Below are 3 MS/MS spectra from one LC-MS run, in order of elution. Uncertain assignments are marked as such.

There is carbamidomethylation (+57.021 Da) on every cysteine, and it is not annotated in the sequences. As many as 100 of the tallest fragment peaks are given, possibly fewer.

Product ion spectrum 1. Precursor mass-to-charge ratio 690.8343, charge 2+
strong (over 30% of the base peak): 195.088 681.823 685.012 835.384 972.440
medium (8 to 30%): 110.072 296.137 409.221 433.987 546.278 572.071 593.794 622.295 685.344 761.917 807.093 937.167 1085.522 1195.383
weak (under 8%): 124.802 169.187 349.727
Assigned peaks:
110.072  immonium H
195.088  b2
296.137  b3
409.221  b4
546.278  b5
593.794  y11++
622.295  y12++
681.823  precursor-H2O++
835.384  y8
972.440  y9
1085.522  y10
Peptide candidates: {"HGTIHGQTGDTTR": 0.90}

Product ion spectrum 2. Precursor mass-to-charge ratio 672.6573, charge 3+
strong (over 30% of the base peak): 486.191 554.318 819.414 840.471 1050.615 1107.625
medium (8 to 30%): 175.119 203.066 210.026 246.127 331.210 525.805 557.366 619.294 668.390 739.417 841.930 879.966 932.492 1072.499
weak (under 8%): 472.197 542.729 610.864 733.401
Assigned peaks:
175.119  y1
203.066  b2
331.210  y3
525.805  y10++
554.318  y11++
610.864  y12++
668.390  y6
733.401  y15++
739.417  y7
840.471  y8
841.930  y17++
1050.615  y10
1107.625  y11
Peptide candidates: {"SDMGCGSTIGPITASHLGVR": 0.99}

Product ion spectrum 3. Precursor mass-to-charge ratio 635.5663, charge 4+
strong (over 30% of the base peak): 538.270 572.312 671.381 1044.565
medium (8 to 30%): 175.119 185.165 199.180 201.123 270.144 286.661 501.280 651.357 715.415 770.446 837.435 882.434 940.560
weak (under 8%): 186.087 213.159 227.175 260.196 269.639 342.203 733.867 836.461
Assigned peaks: no ion series assigned
Peptide candidates: no confident match

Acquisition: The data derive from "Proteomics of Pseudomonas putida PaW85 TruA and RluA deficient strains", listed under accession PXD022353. The sample analysed here came from Pseudomonas putida KT2440. Cells grown in M9 glucose + casamino acids to mid-log (OD580 ~1.0); whole-cell proteome trypsin digested; label-free LC-MS/MS on Agilent 1200 nanoLC with LTQ Orbitrap XL; MaxQuant/Perseus quantification. Recorded for this sample: strain: PaW85 (KT2440 isogenic); material: whole cells; genotype: rluA deletion; medium: M9 glucose + casamino acids; time: mid-log phase. Protease for the digest: trypsin. The instrument was LTQ Orbitrap XL.